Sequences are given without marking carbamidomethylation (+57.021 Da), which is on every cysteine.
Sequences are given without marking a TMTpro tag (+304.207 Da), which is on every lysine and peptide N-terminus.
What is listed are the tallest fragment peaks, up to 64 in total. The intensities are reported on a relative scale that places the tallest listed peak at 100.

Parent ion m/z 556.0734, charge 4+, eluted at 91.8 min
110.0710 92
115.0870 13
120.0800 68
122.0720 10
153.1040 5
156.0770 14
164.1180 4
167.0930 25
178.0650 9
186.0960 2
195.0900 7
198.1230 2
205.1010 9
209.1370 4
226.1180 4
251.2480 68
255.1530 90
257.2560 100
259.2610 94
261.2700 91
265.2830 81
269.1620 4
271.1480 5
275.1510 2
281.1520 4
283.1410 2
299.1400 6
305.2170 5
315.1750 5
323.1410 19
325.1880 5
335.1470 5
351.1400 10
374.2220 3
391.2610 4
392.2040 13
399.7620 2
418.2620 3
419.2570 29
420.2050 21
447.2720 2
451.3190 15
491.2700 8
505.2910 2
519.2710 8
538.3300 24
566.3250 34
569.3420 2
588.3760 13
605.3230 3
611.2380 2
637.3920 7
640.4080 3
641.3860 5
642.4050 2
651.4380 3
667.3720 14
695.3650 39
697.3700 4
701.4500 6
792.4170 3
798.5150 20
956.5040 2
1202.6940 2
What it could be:
1) NFEPIPQGHVPLHK [99%]
Formula: C91[13C]14H163N23[15N]4O25
Calculated mass: 2220.2665 Da
Cleavages seen: 8 of 13
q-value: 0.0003
Protein: Peroxidasin (Pxdn, G3HBI1)
Species: Cricetulus griseus
Observed mass: 2220.264 Da
Stretches of unproven order: I5-V10
Labelled peaks:
110.0710 92 imm(H)
115.0870 13 ?
120.0800 68 imm(F)
122.0720 10 ?
153.1040 5 ?
156.0770 14 ?
164.1180 4 ?
167.0930 25 ?
178.0650 9 ?
186.0960 2 ?
195.0900 7 ?
198.1230 2 ?
205.1010 9 ?
209.1370 4 ?
226.1180 4 ?
251.2480 68 ?
255.1530 90 ?
257.2560 100 ?
259.2610 94 ?
261.2700 91 ?
265.2830 81 ?
269.1620 4 ?
271.1480 5 ?
275.1510 2 ?
281.1520 4 ?
283.1410 2 int(PQG)
299.1400 6 ?
305.2170 5 ?
315.1750 5 ?
323.1410 19 ?
325.1880 5 ?
335.1470 5 ?
351.1400 10 ?
374.2220 3 ?
391.2610 4 a1
392.2040 13 ?
399.7620 2 y4 2+
418.2620 3 ?
419.2570 29 b1
420.2050 21 ?
447.2720 2 int(HVPL)
451.3190 15 y1
491.2700 8 ?
505.2910 2 ?
519.2710 8 ?
538.3300 24 a2
566.3250 34 b2
569.3420 2 ?
588.3760 13 y2
605.3230 3 ?
611.2380 2 ?
637.3920 7 ?
640.4080 3 ?
641.3860 5 ?
642.4050 2 ?
651.4380 3 ?
667.3720 14 a3
695.3650 39 b3
697.3700 4 ?
701.4500 6 y3
792.4170 3 b4
798.5150 20 y4
956.5040 2 ?
1202.6940 2 y8-NH3

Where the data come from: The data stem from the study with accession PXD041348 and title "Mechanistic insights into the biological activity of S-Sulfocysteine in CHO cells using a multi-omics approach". The sample material stems from Cricetulus griseus. The sample: run type: fraction series; strain: CHO-K1 GS; material: cells; extract: tryptic peptides, high pH reversed-phase fraction; fraction: fraction 3. The proteins underwent trypsin digestion. MS used: timsTOF Pro.